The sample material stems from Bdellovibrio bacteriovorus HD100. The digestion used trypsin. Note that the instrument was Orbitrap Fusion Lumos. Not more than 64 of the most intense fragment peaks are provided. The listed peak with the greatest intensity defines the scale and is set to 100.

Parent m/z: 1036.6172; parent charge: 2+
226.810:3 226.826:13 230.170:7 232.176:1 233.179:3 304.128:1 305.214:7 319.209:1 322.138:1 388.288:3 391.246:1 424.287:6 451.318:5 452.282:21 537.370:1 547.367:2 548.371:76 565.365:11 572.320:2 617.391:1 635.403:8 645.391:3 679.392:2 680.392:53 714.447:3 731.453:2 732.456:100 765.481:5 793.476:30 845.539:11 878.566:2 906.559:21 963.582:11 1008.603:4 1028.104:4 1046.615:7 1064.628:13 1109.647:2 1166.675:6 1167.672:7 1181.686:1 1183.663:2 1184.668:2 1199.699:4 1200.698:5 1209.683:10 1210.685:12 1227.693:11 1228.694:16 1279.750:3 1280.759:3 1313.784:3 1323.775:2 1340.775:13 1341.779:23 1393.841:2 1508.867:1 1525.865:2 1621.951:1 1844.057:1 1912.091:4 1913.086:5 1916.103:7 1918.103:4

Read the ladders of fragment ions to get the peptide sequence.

Charge 2+ and m/z 1036.6172 put the neutral mass of the precursor at 2071.220 Da.

y series from the C-terminal end, starting value H2O + H+ (19.018):
y1 451.318: +432.300 = K(+304.21)
y2 548.371: +97.053 = P
y3 635.403: +87.032 = S
y4 732.456: +97.053 = P
y5 845.539: +113.083 = L/I
y6 1008.603: +163.064 = Y
y7 1109.647: +101.044 = T
y8 1166.675: +57.028 = G
y9 1279.750: +113.075 = L/I
What is left from the last y ion to MH+: 792.48 = a gap (residues unknown)

We read the b series from the N-terminus, starting from a proton (1.007):
b1 452.282: +451.275 = F with the terminal +304.21
b2 565.365: +113.083 = L/I
b3 680.392: +115.027 = D
b4 793.476: +113.084 = L/I
b5 906.559: +113.083 = L/I
b6 963.582: +57.023 = G
b7 1064.628: +101.046 = T
b8 1227.693: +163.065 = Y
b9 1340.775: +113.082 = L/I

Answer: the peptide is [TMTpro]-FLDILGTYIPSPK[TMTpro], with calculated mass 2071.221 Da. Caveat: nothing in these steps tells L from I.

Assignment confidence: confident
Marked peaks: y1 at 451.318, y2 at 548.371, y3 at 635.403, y4 at 732.456, y5 at 845.539, y6 at 1008.603, y7 at 1109.647, y8 at 1166.675, y9 at 1279.750, b1 at 452.282, b2 at 565.365, b3 at 680.392, b4 at 793.476, b5 at 906.559, b6 at 963.582, b7 at 1064.628, b8 at 1227.693, b9 at 1340.775, y3-H2O at 617.391, y4-H2O at 714.447, b7-H2O at 1046.615, b8-H2O at 1209.683, a1 at 424.287, a2 at 537.370, a4 at 765.481, a5 at 878.566, a8 at 1199.699, prec-NH3++ at 1028.104, int GTY-H2O at 304.128, int GTY at 322.138, tag ion at 305.214, y8 isotope at 1167.672, a8 isotope at 1200.698, b8-H2O isotope at 1210.685, b8 isotope at 1228.694, y9 isotope at 1280.759